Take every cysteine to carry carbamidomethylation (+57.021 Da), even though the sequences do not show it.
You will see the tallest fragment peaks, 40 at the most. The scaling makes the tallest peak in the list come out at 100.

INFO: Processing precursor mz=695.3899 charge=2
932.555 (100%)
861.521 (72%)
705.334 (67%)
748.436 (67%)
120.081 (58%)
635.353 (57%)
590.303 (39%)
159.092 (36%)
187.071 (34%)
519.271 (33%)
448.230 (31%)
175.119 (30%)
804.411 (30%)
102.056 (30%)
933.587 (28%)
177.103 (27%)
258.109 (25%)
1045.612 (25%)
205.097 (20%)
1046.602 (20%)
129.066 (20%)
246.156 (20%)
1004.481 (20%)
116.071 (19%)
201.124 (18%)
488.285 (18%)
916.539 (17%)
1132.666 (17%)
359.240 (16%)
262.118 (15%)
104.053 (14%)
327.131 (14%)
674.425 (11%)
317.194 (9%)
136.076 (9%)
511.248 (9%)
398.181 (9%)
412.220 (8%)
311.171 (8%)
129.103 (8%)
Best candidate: AGESLALLFELAR (99%)
Elemental formula: C63H104N16O19 | Explained intensity: 54% | From protein: Interferon-related developmental regulator 1 (IFRD1, O00458) | Organism: Homo sapiens | Neutral mass: 1388.765 Da | Residues whose order the peaks leave open: A1-G2, S4-L5
Ion assignments:
175.12  y1
246.16  y2
359.24  y3
488.29  y4
635.35  y5
748.44  y6
861.52  y7
932.56  y8
1132.67  y10
129.07  b2
258.11  b3
327.13  b4-H2O
511.25  b6-H2O
187.07  internal-GE
201.12  internal-SL
102.06  immonium E
120.08  immonium F

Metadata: The sample was prepared from Homo sapiens. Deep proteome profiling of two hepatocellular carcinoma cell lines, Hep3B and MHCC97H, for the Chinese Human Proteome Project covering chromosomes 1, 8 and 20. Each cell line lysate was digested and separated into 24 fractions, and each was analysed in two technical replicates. The sample: run type: fraction series; strain: Hep3B; material: cells; health: hepatocellular carcinoma; method: Q Exactive, data-dependent LC-MS/MS; fraction: fraction 16. The peptide ions were fragmented by HCD.